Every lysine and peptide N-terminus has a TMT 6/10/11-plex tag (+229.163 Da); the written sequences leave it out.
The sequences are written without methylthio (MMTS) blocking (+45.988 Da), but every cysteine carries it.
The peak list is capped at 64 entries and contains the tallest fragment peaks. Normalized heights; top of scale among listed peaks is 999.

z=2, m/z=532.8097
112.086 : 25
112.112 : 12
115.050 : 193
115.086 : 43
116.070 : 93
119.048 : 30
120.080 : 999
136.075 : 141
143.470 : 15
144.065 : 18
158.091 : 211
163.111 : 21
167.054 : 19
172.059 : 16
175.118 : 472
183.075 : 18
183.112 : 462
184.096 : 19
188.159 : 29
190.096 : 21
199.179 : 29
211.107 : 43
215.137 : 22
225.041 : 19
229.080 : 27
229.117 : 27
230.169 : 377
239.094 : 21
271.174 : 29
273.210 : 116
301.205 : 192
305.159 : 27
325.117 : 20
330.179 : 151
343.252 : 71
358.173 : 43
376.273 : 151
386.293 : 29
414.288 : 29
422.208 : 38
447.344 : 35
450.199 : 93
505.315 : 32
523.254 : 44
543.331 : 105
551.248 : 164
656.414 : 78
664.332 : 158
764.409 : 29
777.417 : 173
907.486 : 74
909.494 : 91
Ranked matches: {"ACTILLR": "98%"}
Mods: only the fixed ones | Molecular formula: C43[13C]4H86N11[15N]O11S2 | Calculated monoisotopic mass: 1063.6085 Da | Precursor mass error: -3.4 ppm | Explained intensity: 39% | Bonds covered: 6 of 6 | Observed mass: 1063.605 Da | Residues whose order the peaks leave open: none
Ions assigned: 112.086 [immonium R-NH3], 158.091 [y1-NH3], 175.118 [y1], 230.169 [whole tag], 271.174 [y2-NH3], 273.210 [a1], 301.205 [b1], 422.208 [a2], 450.199 [b2], 523.254 [a3], 551.248 [b3], 664.332 [b4], 764.409 [y6], 777.417 [b5]

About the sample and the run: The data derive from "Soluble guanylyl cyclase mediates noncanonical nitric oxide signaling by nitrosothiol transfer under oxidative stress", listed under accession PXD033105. The study's record names Mus musculus and Rattus norvegicus. The study asks how soluble guanylyl cyclase (GC1) alpha subunit transfers nitrosothiols to other proteins (transnitrosation) under oxidative stress, including to oxidized thioredoxin 1 and RhoA. Cysteine S-nitrosation targets were identified by TMT-labelled quantitative proteomics with biotin-switch enrichment of modified peptides. Proteolysis: trypsin. Instrument of acquisition: Q Exactive HF.